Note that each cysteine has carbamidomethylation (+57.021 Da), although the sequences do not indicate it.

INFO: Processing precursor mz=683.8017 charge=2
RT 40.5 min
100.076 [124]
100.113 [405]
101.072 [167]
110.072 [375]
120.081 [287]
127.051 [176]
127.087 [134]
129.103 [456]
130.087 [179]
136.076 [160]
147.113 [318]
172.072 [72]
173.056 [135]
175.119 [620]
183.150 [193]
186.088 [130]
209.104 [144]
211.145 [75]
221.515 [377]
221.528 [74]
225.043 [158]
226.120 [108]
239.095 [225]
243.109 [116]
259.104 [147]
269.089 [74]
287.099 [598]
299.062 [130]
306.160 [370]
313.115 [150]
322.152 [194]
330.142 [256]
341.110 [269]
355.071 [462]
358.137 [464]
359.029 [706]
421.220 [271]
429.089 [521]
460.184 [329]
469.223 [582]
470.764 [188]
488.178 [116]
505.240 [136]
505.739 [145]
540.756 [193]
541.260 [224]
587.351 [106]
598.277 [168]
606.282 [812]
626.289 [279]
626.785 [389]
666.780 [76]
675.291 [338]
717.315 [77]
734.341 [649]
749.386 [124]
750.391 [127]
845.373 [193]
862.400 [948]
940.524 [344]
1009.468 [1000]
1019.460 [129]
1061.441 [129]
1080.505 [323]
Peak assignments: y1 +R at 175.119, y2 +M at 306.160, y3 +Y at 469.223, y4 +H at 606.282, y5 +Q at 734.341, y6 +Q at 862.400, y7 +F at 1009.468, y7^2 at 505.240, y8 +A at 1080.505, y8^2 at 540.756, y10^2 +GN at 626.289, b2 +N[+0.9840]G at 173.056, b3 +N at 287.099, b4 +A at 358.137, b9 at 1061.441, y5-NH3 at 717.315, y6-NH3 at 845.373, b3-H2O at 269.089, b4-NH3 at 341.110, b5-NH3 at 488.178, a3 at 259.104, a4 at 330.142, p-NH3^2 at 675.291, int. GN at 172.072, int. NA at 186.088, int. GNA at 243.109, immonium Q at 101.072, immonium H at 110.072, immonium F at 120.081, immonium Y at 136.076, y7^2 13C at 505.739, y8^2 13C at 541.260, y10^2 13C at 626.785
Shortlist:
  N[+0.9840]GNAFQQHYMR [likely]
  NGN[+0.9840]AFQQHYMR [unlikely]
From protein: Pogo transposable element with ZNF domain (POGZ, Q7Z3K3); Protein positions: 630-640; Organism: Homo sapiens

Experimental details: The sample under study is from Homo sapiens. Conditions of this sample: material: kidney tissue; method: LC-MS/MS, Q Exactive HF. Digestion enzyme: trypsin. Precursors were fragmented using HCD.